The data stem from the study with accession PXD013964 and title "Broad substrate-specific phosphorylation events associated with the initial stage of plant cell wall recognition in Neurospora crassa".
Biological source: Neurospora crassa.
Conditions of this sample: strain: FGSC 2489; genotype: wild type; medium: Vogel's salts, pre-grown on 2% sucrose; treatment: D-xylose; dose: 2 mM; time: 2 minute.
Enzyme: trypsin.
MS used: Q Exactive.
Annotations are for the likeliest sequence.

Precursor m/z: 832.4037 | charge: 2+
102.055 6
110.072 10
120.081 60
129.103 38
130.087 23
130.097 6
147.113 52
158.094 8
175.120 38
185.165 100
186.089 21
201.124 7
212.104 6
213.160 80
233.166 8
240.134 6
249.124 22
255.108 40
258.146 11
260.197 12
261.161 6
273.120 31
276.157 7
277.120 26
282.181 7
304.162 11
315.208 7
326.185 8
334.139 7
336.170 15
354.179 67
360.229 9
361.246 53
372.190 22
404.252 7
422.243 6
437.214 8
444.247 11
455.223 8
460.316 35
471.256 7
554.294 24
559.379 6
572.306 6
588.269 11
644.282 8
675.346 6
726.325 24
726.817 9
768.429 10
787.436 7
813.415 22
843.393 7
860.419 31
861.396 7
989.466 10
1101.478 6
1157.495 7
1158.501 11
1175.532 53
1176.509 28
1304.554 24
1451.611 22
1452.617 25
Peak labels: 147.113 = y1 +K, 276.157 = y2 +E, 860.419 = y7, 1175.532 = y10 +GEE, 588.269 = y10^2, 1304.554 = y11 +E, 1451.611 = y12 +F, 726.325 = y12^2, 213.160 = b2 +VI, 360.229 = b3 +F, 675.346 = b6 +EGE, 861.396 = b8 +EG, 989.466 = b9 +Q, 129.103 = y1-H2O, 130.087 = y1-NH3, 258.146 = y2-H2O, 372.190 = y3-H2O, 1101.478 = y9-NH3, 1158.501 = y10-NH3, 644.282 = y11-NH3^2, 471.256 = b4-H2O, 843.393 = b8-H2O, 185.165 = a2, 158.094 = GQ-CO internal, 186.089 = GQ internal, 233.166 = IF-CO internal, 249.124 = FE-CO internal, 261.161 = IF internal, 277.120 = FE internal, 334.139 = FEG internal, 102.055 = immonium E, 120.081 = immonium F, 1452.617 = y12 isotope
Sequences that fit:
#1 VIFEGEEGQRENEK | very high, 99%
PTMs: none
Molecular formula: C70H110N20O27
Calculated monoisotopic mass: 1662.7849 Da
Share of listed intensity explained: 59%
Bond coverage: 9 of 13
Species: Neurospora crassa
Residues the ladder does not order: V1-I2, G5-E6, R10-N12